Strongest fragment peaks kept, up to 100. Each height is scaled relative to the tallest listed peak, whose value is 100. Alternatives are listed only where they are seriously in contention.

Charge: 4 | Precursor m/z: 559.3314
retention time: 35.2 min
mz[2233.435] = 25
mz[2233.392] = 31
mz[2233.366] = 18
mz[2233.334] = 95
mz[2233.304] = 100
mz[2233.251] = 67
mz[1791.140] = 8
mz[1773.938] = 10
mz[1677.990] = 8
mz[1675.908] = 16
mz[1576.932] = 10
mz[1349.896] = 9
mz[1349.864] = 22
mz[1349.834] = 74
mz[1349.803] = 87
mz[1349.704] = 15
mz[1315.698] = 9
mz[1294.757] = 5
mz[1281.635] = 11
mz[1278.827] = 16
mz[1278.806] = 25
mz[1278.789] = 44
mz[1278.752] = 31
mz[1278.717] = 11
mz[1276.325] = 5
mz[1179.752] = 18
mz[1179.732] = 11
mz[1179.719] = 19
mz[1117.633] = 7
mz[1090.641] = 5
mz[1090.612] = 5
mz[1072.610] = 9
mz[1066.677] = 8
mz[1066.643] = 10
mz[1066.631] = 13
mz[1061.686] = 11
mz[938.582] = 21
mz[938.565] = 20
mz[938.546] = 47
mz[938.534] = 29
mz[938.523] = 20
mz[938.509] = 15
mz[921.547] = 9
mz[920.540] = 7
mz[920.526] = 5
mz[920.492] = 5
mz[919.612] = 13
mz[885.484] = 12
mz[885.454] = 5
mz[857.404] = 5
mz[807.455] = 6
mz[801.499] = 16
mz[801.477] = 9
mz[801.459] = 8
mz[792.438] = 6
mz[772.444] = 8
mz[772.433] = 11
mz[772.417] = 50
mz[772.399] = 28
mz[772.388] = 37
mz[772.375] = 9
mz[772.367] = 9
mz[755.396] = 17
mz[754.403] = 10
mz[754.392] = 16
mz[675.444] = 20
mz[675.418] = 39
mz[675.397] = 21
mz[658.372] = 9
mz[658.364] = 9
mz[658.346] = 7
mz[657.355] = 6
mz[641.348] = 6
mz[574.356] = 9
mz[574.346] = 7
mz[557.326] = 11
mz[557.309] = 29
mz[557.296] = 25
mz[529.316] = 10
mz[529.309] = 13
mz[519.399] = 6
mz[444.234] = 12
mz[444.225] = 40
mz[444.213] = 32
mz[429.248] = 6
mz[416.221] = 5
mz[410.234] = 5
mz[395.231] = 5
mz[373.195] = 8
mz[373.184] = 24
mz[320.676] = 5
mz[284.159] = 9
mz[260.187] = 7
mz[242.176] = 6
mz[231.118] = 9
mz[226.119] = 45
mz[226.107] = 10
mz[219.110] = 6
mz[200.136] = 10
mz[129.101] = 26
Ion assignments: y5 at 574.356, y7 +NL at 801.477, y8 +H at 938.546, y9 +K at 1066.631, y10 +L at 1179.719, y11 +V at 1278.789, y12 +A at 1349.834, y12++ at 675.418, y14 +NI at 1576.932, y15 +T at 1677.990, b2 +PQ at 226.119, b3 +F at 373.184, b4 +A at 444.225, b5 +L at 557.309, b6 +T at 658.364, b7 +N at 772.399, b8 +I at 885.484, y1-H2O at 129.101, y5-NH3 at 557.326, y8-H2O at 920.526, b7-H2O at 754.392, b9-H2O at 938.509, b12-H2O at 1278.752, a5 at 529.316
Proposed sequence: PQFALTNIAVLKHNLNSLIK, probability 0.99
Chemical formula: C103H172N28O27
Error: +0.8 ppm
Backbone bonds with an ion: 13 of 19
Protein: HLA class II histocompatibility antigen, DQ alpha 1 chain (HLA-DQA1, P01909)
Location: 81-100
Species: Homo sapiens
Order taken from the database: P1-Q2, N14-L15, N16-K20

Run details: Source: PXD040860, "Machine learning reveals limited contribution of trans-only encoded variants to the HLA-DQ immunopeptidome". The sample comes from Homo sapiens. Sample conditions: run type: fraction series; strain: IHW09023; material: HLA-homozygous B lymphoblastoid cells; medium: RPMI with 15% fetal bovine serum and sodium pyruvate; extract: HLA-DQ-bound peptides (SPVL3 antibody affinity eluate); fraction: RP-HPLC fraction 26. Proteolytic digestion was not part of the sample preparation. The peptides were measured on TripleTOF 5600.